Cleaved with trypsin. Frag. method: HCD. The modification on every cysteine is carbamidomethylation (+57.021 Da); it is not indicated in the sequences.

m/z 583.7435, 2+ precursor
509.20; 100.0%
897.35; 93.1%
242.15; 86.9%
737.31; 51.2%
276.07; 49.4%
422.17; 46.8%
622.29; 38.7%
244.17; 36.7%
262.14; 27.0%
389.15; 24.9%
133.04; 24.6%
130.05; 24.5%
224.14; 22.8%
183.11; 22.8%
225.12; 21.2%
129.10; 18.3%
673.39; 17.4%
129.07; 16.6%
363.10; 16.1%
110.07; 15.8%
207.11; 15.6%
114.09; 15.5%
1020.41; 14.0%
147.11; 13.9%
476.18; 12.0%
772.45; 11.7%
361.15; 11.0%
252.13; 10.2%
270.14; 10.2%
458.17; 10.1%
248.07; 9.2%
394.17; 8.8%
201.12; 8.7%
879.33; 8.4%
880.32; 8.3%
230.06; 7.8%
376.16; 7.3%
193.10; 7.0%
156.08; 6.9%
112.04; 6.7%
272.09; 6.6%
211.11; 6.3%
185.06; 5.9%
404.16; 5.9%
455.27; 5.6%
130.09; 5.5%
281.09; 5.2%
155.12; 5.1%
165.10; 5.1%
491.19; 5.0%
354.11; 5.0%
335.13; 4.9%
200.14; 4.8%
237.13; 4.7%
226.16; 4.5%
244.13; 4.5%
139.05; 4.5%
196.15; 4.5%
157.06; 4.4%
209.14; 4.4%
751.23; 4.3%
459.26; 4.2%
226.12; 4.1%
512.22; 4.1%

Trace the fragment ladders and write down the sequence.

Given a precursor m/z of 583.7435 and a charge of 2+, the neutral mass equals 1165.472 Da.

y ions: C-terminus first, starting mass water plus a proton (19.018):
y1 147.11: +128.09 = K
y2 262.14: +115.03 = D
y3 422.17: +160.03 = C(+57.02)
y4 509.20: +87.03 = S
y5 622.29: +113.09 = L/I
y6 737.31: +115.02 = D
y7 897.35: +160.04 = C(+57.02)
MH+ - last y ion: 269.13 = residues left unassigned

Reading from the N-terminal end, the b series starts at a proton (1.007):
b1 157.06: +156.05 = N with the terminal +42.01
b2 270.14: +113.08 = L/I

The peptide assignment is [+42.0106]-NICDISCDK, for which the calculated mass is 1165.474 Da. Note that the steps do not separate L from I.

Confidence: very high
Peak assignments:
  147.11 y1
  262.14 y2
  422.17 y3
  509.20 y4
  622.29 y5
  737.31 y6
  897.35 y7
  157.06 b1
  270.14 b2
  129.10 y1-18
  130.09 y1-17
  244.13 y2-18
  404.16 y3-18
  491.19 y4-18
  879.33 y7-18
  880.32 y7-17
  252.13 b2-18
  129.07 a1
  242.15 a2
  183.11 int IS-18
  201.12 int IS
  230.06 int SC-18
  248.07 int SC
  276.07 int CD
  361.15 int ISC
  363.10 int SCD
  389.15 int ICD
  476.18 int CDIS
  133.04 Imm-C(cam)